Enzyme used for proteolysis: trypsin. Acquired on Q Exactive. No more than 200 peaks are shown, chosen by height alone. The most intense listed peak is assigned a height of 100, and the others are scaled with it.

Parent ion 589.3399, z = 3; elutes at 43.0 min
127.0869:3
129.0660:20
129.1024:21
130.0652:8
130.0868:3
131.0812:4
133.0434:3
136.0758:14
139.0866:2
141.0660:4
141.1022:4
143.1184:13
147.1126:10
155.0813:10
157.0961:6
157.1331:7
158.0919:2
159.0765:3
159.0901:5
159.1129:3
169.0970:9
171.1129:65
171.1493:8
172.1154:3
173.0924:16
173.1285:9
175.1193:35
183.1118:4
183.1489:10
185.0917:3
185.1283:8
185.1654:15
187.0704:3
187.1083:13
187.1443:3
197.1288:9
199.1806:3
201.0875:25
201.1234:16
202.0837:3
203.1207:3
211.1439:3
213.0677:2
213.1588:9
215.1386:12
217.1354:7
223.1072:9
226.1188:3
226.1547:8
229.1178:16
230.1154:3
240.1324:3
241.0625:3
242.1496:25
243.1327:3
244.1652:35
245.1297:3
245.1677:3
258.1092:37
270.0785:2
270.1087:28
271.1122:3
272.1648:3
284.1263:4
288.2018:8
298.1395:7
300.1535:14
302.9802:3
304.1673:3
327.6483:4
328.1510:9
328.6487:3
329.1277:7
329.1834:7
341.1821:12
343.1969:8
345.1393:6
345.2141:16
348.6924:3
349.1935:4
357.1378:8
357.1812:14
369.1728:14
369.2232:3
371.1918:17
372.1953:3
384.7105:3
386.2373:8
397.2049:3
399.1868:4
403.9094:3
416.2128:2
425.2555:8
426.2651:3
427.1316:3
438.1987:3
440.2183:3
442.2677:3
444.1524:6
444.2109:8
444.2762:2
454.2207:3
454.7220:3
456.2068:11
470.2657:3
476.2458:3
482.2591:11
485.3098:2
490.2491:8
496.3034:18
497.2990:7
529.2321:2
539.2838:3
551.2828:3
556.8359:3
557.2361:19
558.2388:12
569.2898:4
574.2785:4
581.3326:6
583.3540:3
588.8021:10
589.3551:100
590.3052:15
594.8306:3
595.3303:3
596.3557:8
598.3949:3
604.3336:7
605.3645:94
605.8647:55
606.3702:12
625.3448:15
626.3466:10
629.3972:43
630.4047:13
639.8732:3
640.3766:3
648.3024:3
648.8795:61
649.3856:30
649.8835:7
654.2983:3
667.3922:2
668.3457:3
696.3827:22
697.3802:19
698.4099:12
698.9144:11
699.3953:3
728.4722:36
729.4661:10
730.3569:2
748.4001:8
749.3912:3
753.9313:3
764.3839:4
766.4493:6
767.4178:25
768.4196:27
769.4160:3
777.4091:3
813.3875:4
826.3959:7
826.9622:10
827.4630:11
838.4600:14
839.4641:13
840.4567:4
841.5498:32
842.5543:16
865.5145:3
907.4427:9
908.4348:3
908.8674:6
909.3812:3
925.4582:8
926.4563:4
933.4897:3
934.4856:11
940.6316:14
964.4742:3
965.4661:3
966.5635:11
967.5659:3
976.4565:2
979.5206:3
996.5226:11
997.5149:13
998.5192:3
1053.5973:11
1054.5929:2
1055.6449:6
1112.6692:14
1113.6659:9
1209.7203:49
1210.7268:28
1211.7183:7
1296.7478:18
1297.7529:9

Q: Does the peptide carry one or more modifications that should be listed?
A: Negative.

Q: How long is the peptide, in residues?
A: A total of 18 residues.

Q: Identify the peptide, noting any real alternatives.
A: IGAEVSPGDVLVGKVTPK (0.99)

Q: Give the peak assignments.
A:
  605.3645 y(12)++
  171.1129 b(2)
  648.8795 y(13)++
  605.8647 y(12)++ M+1
  1209.7203 y(12)
  629.3972 y(6)
  258.1092 internal GAE
  728.4722 y(7)
  244.1652 y(2)
  841.5498 y(8)
  649.3856 y(13)++ M+1
  270.1087 internal PGD
  1210.7268 y(12) M+1
  242.1496 b(3)
  201.0875 internal AE
  129.1024 y(1)-H2O
  129.0660 internal GA
  1296.7478 y(13)
  371.1918 b(4)
  201.1234 internal VT
  345.2141 y(3)
  842.5543 y(8) M+1
  229.1178 internal EV
  173.0924 internal AE-CO
  185.1654 internal VL-CO
  300.1535 internal AEV
  1112.6692 y(11)
  143.1184 a(2)
  187.1083 internal VS
  630.4047 y(6) M+1
  606.3702 y(12)++ M+2
  698.4099 y(14)++
  341.1821 internal VSPG
  827.4630 y(17)++ M+1
  482.2591 internal PGDVL
  698.9144 y(14)++ M+1
  826.9622 y(17)++
  155.0813 internal PG
  147.1126 y(1)
  169.0970 internal VS-H2O
  1113.6659 y(11) M+1
  1297.7529 y(13) M+1
  907.4427 b(10)-H2O
  173.1285 internal VT-CO
  213.1588 internal VL
  386.2373 internal GKVT
  925.4582 b(10)
  343.1969 a(4)
  226.1547 y(2)-H2O
  357.1378 internal SPGD
  596.3557 y(12)-H2O++
  826.3959 b(9)
  649.8835 y(13)++ M+2
  1055.6449 y(10)
  581.3326 internal PGDVLV
  157.0961 internal VG
  183.1118 internal VT-H2O
  926.4563 b(10) M+1
  245.1677 y(2) M+1
  753.9313 y(15)-H2O++
  556.8359 y(11)++
  159.1129 internal VS-CO
  639.8732 y(13)-H2O++
  185.0917 internal SP
  172.1154 b(2) M+1
  372.1953 b(4) M+1
  130.0868 y(1)-NH3
  127.0869 internal PG-CO
  470.2657 b(5)
  442.2677 a(5)
  640.3766 y(13)-H2O++ M+1
  271.1122 internal PGD M+1
  539.2838 b(6)-H2O
  444.2762 y(4)
Apparently also in the isolation window: C(cam)PADLPLGTAAAEAHLR [z=3] - y(1) 175.1193, y(2) 288.2018, b(3) 329.1277, b(4) 444.1524, b(5) 557.2361, y(5) 625.3448, y(6) 696.3827, y(7) 767.4178, y(10) 996.5226